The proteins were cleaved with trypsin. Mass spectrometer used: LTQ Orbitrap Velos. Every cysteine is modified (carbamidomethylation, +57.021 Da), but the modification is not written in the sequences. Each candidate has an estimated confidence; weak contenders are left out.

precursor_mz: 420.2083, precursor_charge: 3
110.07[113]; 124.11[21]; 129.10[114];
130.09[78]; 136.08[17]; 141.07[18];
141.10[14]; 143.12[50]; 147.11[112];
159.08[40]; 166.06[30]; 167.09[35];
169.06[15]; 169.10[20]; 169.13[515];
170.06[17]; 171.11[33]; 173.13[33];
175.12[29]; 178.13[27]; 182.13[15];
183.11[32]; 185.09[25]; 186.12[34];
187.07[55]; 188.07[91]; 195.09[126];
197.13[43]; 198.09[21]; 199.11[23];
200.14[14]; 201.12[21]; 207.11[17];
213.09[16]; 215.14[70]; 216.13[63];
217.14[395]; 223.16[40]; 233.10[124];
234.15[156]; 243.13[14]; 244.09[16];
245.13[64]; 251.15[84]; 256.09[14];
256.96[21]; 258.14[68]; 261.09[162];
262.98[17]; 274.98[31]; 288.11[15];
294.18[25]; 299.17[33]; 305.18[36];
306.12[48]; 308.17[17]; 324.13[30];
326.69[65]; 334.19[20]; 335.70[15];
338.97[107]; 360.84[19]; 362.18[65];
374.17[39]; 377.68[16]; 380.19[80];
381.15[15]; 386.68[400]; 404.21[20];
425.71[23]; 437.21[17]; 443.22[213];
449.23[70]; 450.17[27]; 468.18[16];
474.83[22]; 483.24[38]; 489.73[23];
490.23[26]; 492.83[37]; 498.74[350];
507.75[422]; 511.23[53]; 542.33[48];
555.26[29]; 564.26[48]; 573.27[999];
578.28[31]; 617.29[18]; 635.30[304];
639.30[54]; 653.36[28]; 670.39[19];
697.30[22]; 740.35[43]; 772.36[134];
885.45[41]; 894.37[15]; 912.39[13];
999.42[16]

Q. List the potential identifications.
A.
  LMELHGEGSASK - 0.99

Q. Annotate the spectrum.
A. 573.27 (y11++); 507.75 (y10++); 386.68 (y8++); 217.14 (a2+); 498.74 (y10-H2O++); 635.30 (y7+); 443.22 (y9++); 261.09 (ME internal); 234.15 (y2+); 772.36 (y8+); 195.09 (HG internal); 233.10 (ME-CO internal); 129.10 (y1-H2O+); 110.07 (imm H); 147.11 (y1+); 251.15 (LH internal); 380.19 (ELH internal); 130.09 (y1-NH3+); 215.14 (EL-CO internal); 449.23 (y5+); 362.18 (ELH-H2O internal); 245.13 (b2+); 216.13 (y2-H2O+); 187.07 (GE internal); 511.23 (MELH internal); 306.12 (HGE-H2O internal); 564.26 (y11-H2O++); 885.45 (y9+); 159.08 (SA internal); 223.16 (LH-CO internal); 374.17 (b3+); 305.18 (y3+); 167.09 (HG-CO internal); 578.28 (y6+); 324.13 (HGE internal); 617.29 (y7-H2O+); 141.07 (SA-H2O internal); 308.17 (LHG internal); 437.21 (ELHG internal); 377.68 (y8-H2O++); 244.09 (GEG internal); 381.15 (HGEG internal); 169.06 (GE-H2O internal); 243.13 (EL internal)

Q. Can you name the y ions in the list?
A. y1, y2, y3, y5, y6, y7, y8, y9, y10 and y11.

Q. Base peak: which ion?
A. The peak at m/z 573.27 belongs to y11++, i.e. the last 11 residues (MELHGEGSASK), charge 2+.

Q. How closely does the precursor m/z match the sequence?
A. Referenced to the computed m/z of 420.2081, the error is +0.6 ppm.